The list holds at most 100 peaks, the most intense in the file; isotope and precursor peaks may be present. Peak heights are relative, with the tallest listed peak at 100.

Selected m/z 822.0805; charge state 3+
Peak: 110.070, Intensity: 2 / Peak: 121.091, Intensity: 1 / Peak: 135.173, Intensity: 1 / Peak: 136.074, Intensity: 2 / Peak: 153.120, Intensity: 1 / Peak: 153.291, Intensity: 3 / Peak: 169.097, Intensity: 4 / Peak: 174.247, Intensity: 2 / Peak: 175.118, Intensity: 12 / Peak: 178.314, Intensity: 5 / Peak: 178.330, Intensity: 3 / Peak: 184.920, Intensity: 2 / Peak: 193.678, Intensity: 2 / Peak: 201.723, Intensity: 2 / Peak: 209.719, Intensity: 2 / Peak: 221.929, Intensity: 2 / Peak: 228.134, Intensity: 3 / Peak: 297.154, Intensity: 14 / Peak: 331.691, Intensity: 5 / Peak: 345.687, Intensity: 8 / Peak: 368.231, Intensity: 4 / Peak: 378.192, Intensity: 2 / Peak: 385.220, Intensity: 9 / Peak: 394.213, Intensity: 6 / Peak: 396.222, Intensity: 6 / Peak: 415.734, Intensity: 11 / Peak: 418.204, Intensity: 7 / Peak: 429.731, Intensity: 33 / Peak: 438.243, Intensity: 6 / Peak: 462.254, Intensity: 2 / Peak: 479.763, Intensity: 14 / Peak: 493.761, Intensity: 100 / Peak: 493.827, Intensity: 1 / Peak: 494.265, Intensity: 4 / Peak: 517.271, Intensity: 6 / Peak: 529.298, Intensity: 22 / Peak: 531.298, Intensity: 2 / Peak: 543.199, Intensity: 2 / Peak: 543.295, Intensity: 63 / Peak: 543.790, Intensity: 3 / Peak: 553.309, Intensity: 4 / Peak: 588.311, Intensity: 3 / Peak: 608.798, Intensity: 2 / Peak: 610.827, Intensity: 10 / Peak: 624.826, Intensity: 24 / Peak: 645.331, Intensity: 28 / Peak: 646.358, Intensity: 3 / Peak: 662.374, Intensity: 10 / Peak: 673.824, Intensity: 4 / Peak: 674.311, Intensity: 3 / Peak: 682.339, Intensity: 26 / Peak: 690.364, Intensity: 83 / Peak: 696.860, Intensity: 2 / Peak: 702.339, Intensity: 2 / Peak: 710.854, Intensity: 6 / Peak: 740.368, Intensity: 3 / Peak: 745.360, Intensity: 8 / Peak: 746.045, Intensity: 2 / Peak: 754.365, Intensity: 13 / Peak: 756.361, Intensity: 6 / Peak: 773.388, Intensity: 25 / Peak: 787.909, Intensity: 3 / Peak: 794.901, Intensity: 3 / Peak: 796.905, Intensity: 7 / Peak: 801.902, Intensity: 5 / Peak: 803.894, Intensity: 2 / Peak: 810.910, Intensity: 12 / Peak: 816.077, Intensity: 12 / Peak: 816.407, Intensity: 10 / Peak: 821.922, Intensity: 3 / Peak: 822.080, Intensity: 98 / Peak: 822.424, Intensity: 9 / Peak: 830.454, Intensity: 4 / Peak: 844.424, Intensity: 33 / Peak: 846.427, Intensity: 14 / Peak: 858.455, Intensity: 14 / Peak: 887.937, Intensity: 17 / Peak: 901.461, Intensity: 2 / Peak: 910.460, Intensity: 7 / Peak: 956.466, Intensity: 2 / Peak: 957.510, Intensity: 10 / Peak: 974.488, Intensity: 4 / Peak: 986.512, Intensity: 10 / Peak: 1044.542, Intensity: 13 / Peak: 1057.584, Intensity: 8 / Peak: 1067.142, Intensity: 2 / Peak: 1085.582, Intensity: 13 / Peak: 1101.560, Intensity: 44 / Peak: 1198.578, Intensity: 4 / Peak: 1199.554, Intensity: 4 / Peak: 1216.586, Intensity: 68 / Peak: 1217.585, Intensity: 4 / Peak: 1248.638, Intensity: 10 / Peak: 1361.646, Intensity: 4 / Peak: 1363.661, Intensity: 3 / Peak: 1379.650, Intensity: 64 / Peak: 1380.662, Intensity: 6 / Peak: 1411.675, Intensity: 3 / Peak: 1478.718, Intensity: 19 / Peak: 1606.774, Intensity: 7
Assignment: LDRPAHPAQVYN[+0.9840]GSLAQGAVQDR - 99%
PTMs: deamidation on N12; Formula: C105H166N34O35; Precursor error: -2.4 ppm; Cleavages seen: 19 of 22; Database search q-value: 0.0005; From protein: Endonuclease (FGENESH: predicted gene_4.108, A0A0K3CH10); Observed mass: 2463.220 Da; Order taken from the database: L1-D2, P4-A5, Q21-D22
Interpreted peaks:
  175.118 y1 +R
  418.204 y3 +QD
  517.271 y4 +V
  588.311 y5 +A
  645.331 y6 +G
  773.388 y7 +Q
  844.424 y8 +A
  957.510 y9 +L
  1044.542 y10 +S
  1101.560 y11 +G
  1216.586 y12 +N[+0.9840]
  608.798 y12^2+
  1379.650 y13 +Y
  1478.718 y14 +V
  1606.774 y15 +Q
  803.894 y15^2+
  887.937 y17^2+ +PA
  956.466 y18^2+ +H
  746.045 y21^3+ +RPA
  385.220 b3 +LDR
  553.309 b5 +PA
  690.364 b6 +H
  345.687 b6^2+
  394.213 b7^2+ +P
  858.455 b8 +A
  429.731 b8^2+
  986.512 b9 +Q
  493.761 b9^2+
  1085.582 b10 +V
  543.295 b10^2+
  1248.638 b11 +Y
  624.826 b11^2+
  1363.661 b12 +N[+0.9840]
  682.339 b12^2+
  710.854 b13^2+ +G
  754.365 b14^2+ +S
  810.910 b15^2+ +L
  846.427 b16^2+ +A
  910.460 b17^2+ +Q
  974.488 b19^2+ +GA
  756.361 y7-NH3
  378.192 y7-H2O^2+
  1198.578 y12-H2O
  1199.554 y12-NH3
  1361.646 y13-H2O
  673.824 b12-NH3^2+
  702.339 b13-NH3^2+
  745.360 b14-H2O^2+
  801.902 b15-H2O^2+
  662.374 a6
  1057.584 a10
  816.077 parent-H2O^3+
  822.080 parent^3+
  169.097 int PA
  228.134 int QV
  297.154 int PAQ
  396.222 int PAQV
  462.254 int RPAH
  674.311 int PAQVYN[+0.9840]
  110.070 immonium H
  136.074 immonium Y
  494.265 b9^2+ iso1
  816.407 parent-H2O^3+ iso1
  1217.585 y12 iso1
  1380.662 y13 iso1

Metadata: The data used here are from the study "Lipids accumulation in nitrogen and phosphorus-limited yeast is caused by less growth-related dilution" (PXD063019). The study covers Yarrowia lipolytica and Rhodotorula toruloides. Proteolytic enzyme: trypsin. Fragmentation was carried out by HCD.